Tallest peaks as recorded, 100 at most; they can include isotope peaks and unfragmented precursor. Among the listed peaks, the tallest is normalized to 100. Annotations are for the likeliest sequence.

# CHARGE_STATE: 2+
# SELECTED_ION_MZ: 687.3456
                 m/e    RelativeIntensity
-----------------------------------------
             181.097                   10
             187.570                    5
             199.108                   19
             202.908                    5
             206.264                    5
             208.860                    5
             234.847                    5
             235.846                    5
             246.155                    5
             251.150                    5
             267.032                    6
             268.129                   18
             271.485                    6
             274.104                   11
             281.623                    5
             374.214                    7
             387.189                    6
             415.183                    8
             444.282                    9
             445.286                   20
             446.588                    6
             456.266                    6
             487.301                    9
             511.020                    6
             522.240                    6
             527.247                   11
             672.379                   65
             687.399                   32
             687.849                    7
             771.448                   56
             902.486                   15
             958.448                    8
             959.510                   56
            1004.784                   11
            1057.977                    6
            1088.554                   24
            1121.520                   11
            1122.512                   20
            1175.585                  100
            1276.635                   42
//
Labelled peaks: 246.155 is y2 +AR, 374.214 is y3 +Q, 487.301 is y4 +L, 672.379 is y6 +GQ, 771.448 is y7 +V, 902.486 is y8 +M, 959.510 is y9 +G, 1088.554 is y10 +E, 1175.585 is y11 +S, 1276.635 is y12 +T, 199.108 is b2 +PT, 415.183 is b4 +SE, 181.097 is b2-18, 268.129 is b3-18, 387.189 is a4, 274.104 is internal SEG
Plausible peptides:
1. PTSEGMVGQLQAR [near certain, 99%]
Theoretical neutral mass: 1372.6769 Da
Mass error: -0.2 ppm
Bond coverage: 10 of 12
Protein: RuvB-like protein 2 (RVB2, Q12464)
Measured neutral mass: 1372.677 Da
Stretches of unproven order: G8-Q9, A12-R13

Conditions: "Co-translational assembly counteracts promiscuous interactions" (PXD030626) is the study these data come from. The material is from Saccharomyces cerevisiae. Sample conditions: material: affinity pull-down eluate. Enzyme used for proteolysis: trypsin. Instrument for these spectra: Orbitrap Fusion Lumos. Note that fragments of known charge are reported as if singly charged.